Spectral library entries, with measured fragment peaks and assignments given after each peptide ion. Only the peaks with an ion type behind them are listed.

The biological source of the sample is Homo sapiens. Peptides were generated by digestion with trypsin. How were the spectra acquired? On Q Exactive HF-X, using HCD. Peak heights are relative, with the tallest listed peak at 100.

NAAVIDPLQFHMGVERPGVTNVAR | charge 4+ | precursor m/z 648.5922
183.111 (6%) [int VT-H2O] 183.149 (15%) [int PL-CO]
186.087 (48%) [b2] 201.123 (13%) [int VT]
211.144 (8%) [int PL] 229.129 (7%) [a3]
240.098 (10%) [b3-NH3] 242.150 (7%) [int LQ]
257.123 (43%) [b3] 339.203 (8%) [int PLQ]
356.192 (11%) [b4] 485.283 (19%) [y9^2]
627.846 (9%) [y12^2] 670.021 (100%) [y18^3]
693.372 (19%) [y13^2] 708.363 (17%) [y19^3]
746.056 (8%) [y20^3] 761.894 (26%) [y14^2]
813.451 (8%) [y8] 826.435 (6%) [y23^3]
835.431 (33%) [y15^2] 890.944 (6%) [y16-NH3^2]
899.451 (24%) [y16^2] 955.999 (8%) [y17^2]
1004.529 (41%) [y18^2] 1062.039 (17%) [y19^2]
Match confidence: 99%

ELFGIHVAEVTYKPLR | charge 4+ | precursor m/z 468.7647
136.076 (58%) [Y immonium] 143.118 (32%) [int GI-CO]
171.113 (17%) [int GI] 175.118 (33%) [y1]
201.086 (8%) [int AE] 201.123 (11%) [int VT]
209.139 (21%) [int HV-CO] 215.139 (55%) [a2]
225.122 (14%) [b2-H2O] 237.136 (19%) [int HV]
243.134 (6%) [b2] 257.177 (9%) [y4^2]
288.203 (6%) [y2] 292.163 (9%) [int YK]
300.155 (8%) [int VAE] 308.170 (31%) [int GIH]
338.710 (7%) [y5^2] 385.255 (100%) [y3]
389.233 (19%) [y6^2] 407.239 (8%) [int GIHV]
437.215 (7%) [int HVAE] 438.250 (93%) [y11^3]
438.768 (20%) [y7^2] 455.239 (10%) [int FGIH]
475.940 (9%) [y12^3] 494.951 (56%) [y13^3]
503.286 (7%) [y8^2] 513.351 (33%) [y4]
538.807 (41%) [y9^2] 543.974 (51%) [y14^3]
588.343 (45%) [y10^2] 656.875 (34%) [y11^2]
676.414 (44%) [y5] 777.458 (34%) [y6]
876.522 (12%) [y7] 1005.566 (7%) [y8]
1076.600 (12%) [y9]
Match confidence: 99%

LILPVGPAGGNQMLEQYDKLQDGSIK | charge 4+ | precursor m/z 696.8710
197.128 (18%) [int PV] 199.180 (83%) [a2]
201.123 (16%) [int SI] 211.143 (13%) [int LP]
226.118 (9%) [int GPA] 227.175 (100%) [b2]
254.150 (19%) [int PVG] 258.107 (9%) [int EQ]
340.258 (15%) [b3] 404.251 (26%) [y4]
422.239 (8%) [int PVGPA] 519.275 (13%) [y5]
593.402 (26%) [b6] 639.329 (10%) [y11-NH3^2]
647.332 (13%) [y6] 703.345 (11%) [y12-H2O^2]
712.354 (26%) [y12^2] 731.361 (14%) [y20^3]
750.371 (13%) [y21^3] 760.423 (21%) [y7]
768.898 (45%) [y13^2] 815.735 (13%) [y23^3]
834.417 (32%) [y14^2] 888.506 (9%) [y8]
889.934 (10%) [y15-NH3^2] 898.443 (12%) [y15^2]
955.465 (9%) [y16^2] 1003.525 (10%) [y9]
1003.970 (11%) [y18-NH3^2] 1004.495 (13%) [b19-NH3^2]
1012.494 (20%) [y18^2] 1048.008 (11%) [y19^2]
1096.548 (10%) [y20^2] 1125.038 (17%) [y21^2]
1125.549 (26%) [y21^2+i] 1166.591 (15%) [y10]
Match confidence: 99%

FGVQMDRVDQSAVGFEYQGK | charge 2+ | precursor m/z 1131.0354
204.134 (50%) [y2] 205.094 (14%) [b2]
314.180 (30%) [y3-H2O] 315.167 (38%) [y3-NH3]
332.192 (37%) [y3] 334.139 (15%) [int GFE]
495.253 (64%) [y4] 624.294 (39%) [y5]
745.859 (18%) [b14^2] 771.364 (17%) [y6]
828.388 (100%) [y7] 927.464 (32%) [y8]
1048.481 (69%) [b9] 1085.539 (16%) [y10]
1122.019 (31%) [p-H2O^2] 1122.528 (63%) [p-NH3^2]
1176.525 (28%) [b10] 1334.599 (36%) [b12]
1433.675 (83%) [b13] 1490.714 (23%) [b14]
1637.753 (17%) [b15] 1766.795 (52%) [b16]
1929.876 (20%) [b17]
Match confidence: 99%